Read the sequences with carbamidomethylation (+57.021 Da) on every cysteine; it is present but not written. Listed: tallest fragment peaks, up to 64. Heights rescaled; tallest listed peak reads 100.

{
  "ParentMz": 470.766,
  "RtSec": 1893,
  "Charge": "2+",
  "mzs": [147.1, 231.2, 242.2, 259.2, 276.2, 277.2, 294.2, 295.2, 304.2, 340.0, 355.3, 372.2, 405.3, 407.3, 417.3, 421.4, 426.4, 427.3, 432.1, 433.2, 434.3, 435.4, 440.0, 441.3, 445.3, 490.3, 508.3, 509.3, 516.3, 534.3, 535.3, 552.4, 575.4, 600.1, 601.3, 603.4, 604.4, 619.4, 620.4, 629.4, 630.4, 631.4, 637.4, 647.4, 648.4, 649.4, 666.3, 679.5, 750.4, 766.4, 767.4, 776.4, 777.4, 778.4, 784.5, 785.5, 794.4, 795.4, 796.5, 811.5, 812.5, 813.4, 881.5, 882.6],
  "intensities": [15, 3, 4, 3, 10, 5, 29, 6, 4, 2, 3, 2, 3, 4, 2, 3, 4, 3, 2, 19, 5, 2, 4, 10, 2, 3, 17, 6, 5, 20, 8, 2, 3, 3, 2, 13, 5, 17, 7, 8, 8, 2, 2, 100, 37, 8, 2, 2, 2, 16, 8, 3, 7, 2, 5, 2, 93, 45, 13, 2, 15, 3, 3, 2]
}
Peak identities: 147.1 y1 +K | 294.2 y2 +F | 407.3 y3 +L | 508.3 y4 +T | 637.4 y5 +Q(deam) | 784.5 y6 +F | 304.2 b2 +RF | 433.2 b3 +Q(deam) | 534.3 b4 +T | 647.4 b5 +L | 794.4 b6 +F | 490.3 y4-18 | 516.3 b4-18 | 629.4 b5-18 | 630.4 b5-17 | 776.4 b6-18 | 777.4 b6-17 | 405.3 a3 | 276.2 a2 or y2-18 | 619.4 y5-18 or a5 | 766.4 y6-18 or a6 | 434.3 b3 iso1 | 509.3 y4 iso1 | 535.3 b4 iso1 | 631.4 b5-17 iso1 | 648.4 b5 iso1 | 778.4 b6-17 iso1 | 785.5 y6 iso1 | 795.4 b6 iso1
Suggested sequence: RFQ(deam)TLFK
Probability correct: 0.99
Theoretical neutral mass: 939.5178 Da
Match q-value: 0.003
Order taken from the database: none

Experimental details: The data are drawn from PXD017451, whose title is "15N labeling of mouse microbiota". Sample conditions: organism: Mus musculus gut microbiota; material: stool; treatment: 15N-labelled diet; mixture: labelled sample plus unlabelled day 0 reference. Protease: trypsin. Recorded with CID fragmentation (instrument: LTQ Orbitrap Elite). Low-resolution MS/MS; allow 0.5 m/z on fragment masses.